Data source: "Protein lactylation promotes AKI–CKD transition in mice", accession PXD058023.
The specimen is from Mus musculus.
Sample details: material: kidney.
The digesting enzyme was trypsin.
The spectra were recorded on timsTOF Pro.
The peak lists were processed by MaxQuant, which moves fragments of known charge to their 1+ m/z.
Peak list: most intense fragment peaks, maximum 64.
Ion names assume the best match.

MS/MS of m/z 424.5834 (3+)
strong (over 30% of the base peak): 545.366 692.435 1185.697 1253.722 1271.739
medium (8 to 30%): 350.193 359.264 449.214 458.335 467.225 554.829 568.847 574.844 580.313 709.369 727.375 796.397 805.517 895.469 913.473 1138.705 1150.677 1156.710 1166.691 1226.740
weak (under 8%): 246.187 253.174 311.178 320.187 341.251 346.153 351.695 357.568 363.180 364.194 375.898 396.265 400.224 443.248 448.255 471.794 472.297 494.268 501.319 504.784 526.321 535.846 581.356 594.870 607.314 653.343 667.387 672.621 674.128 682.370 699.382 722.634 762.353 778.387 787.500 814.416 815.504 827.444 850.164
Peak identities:
y3	359.264
y4	458.335
y5	545.366
y6	692.435
y7	805.517
y8++	471.794
y9	1156.710
b3	467.225
b4	580.313
b5	727.375
b5++	364.194
b6	814.416
b7	913.473
y7-H2O	787.500
y9-H2O	1138.705
b3-H2O	449.214
b5-H2O	709.369
b6-H2O	796.397
b7-H2O	895.469
b8-H2O++	504.784
a5	699.382
p	1271.739
y8++ M+1	472.297
Possible peptides:
  DK(hib)HLFSVLVK [0.90]
Chemical formula: C60H98N14O16
Theoretical neutral mass: 1270.7285 Da
Precursor error: -0.1 ppm
Explained intensity: 53%
Cleavages seen: 7 of 9
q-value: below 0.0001
From protein: Chitinase-like protein 3 (Chil3, O35744)
Species: Mus musculus
Precursor neutral mass: 1270.728 Da